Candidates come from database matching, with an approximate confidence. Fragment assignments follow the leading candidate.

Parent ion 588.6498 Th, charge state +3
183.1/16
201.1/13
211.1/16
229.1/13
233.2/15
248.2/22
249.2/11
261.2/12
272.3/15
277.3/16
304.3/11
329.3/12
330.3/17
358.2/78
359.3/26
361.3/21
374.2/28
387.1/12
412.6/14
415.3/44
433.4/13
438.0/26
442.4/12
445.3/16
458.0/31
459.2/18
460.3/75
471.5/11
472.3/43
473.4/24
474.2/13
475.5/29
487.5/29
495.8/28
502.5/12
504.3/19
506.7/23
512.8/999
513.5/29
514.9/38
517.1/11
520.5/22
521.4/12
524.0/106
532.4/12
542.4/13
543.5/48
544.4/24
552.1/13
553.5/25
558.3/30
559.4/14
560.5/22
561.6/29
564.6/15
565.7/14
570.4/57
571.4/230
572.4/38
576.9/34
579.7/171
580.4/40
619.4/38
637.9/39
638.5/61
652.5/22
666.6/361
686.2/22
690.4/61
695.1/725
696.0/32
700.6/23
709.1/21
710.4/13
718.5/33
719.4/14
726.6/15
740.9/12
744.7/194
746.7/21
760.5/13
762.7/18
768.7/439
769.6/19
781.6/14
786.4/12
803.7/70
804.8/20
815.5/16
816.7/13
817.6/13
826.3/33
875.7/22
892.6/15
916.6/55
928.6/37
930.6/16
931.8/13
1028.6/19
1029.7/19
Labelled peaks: y2 +TK at 248.2; y3 +L at 361.3; y5 +PL at 571.4; y11^2 at 637.9; y12^2 +G at 666.6; y13^2 +G at 695.1; y14^2 +F at 768.7; y14^3 at 512.8; b3-18 at 358.2; b4-18 at 415.3; y9^2 or b10^2 at 524.0; y10-18^2 or y10-17^2 at 579.7; b3-18 iso1 at 359.3; y5 iso1 at 572.4
Peptide: EVFGGVEGDRFPLLTK
Probability: 99%
Matched intensity: 60%; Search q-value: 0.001; Protein match: Putative mannose-6-phosphate isomerase YvyI (yvyI, P39841); Species: Bacillus subtilis; Measured neutral mass: 1762.928 Da; Order not shown by the fragments: E1-V2, V6-F11, P12-L13, T15-K16

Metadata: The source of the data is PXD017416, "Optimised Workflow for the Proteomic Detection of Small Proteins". Sampled organism(s): Bacillus subtilis subsp. subtilis str. 168. Sample details: strain: 168 trp+; material: cells; extract: trypsin digest; method: LTQ Orbitrap Elite, CID. The protease used was trypsin. Fragmentation by CID. Fragment tolerance: 0.5 m/z.